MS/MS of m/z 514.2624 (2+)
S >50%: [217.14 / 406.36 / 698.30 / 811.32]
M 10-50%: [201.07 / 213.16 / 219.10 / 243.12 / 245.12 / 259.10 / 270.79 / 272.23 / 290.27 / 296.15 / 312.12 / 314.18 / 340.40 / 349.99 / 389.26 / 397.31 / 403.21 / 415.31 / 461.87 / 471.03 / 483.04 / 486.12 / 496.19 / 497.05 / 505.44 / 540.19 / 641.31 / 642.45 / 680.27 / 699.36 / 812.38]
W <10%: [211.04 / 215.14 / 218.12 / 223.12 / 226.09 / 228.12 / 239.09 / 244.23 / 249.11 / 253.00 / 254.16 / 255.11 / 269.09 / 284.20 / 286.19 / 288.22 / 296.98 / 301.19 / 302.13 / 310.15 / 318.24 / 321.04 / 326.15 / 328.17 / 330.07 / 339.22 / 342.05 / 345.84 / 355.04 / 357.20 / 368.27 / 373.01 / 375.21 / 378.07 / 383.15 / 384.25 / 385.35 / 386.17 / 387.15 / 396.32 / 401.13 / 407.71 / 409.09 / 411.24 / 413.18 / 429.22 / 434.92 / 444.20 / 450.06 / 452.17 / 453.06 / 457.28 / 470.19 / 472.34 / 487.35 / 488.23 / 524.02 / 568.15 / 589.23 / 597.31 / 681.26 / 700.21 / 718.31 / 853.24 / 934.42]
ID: SELGTHLDR (0.99)
Modified residues: none
Elemental formula: C42H70N14O16
Cleavages seen: 7 of 8
From protein: Polyketide synthase PksL (pksL, Q05470)
Protein positions: 2813-2821
Species: Bacillus subtilis
Precursor neutral mass: 1026.510 Da
Residues whose order the peaks leave open: S1-E2
Assigned peaks:
217.14: b2
270.79: y4^2+
290.27: y2
302.13: a3
312.12: b3-H2O
330.07: b3
349.99: y6^2+
403.21: y3
406.36: y7^2+
470.19: b5-H2O
488.23: b5
505.44: parent-H2O^2+
540.19: y4
641.31: y5
642.45: y5 M+1
698.30: y6
699.36: y6 M+1
811.32: y7
812.38: y7 M+1
853.24: b8

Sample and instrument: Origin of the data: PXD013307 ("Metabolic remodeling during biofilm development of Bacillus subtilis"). The specimen is from Bacillus subtilis subsp. subtilis NCIB 3610 = ATCC 6051 = DSM 10. Sample conditions: strain: NCIB 3610; material: pellicle biofilm cells; time: 32 h. Digested with trypsin. Dissociation method: HCD. Fragments were measured at unit resolution, so match them within 0.5 m/z.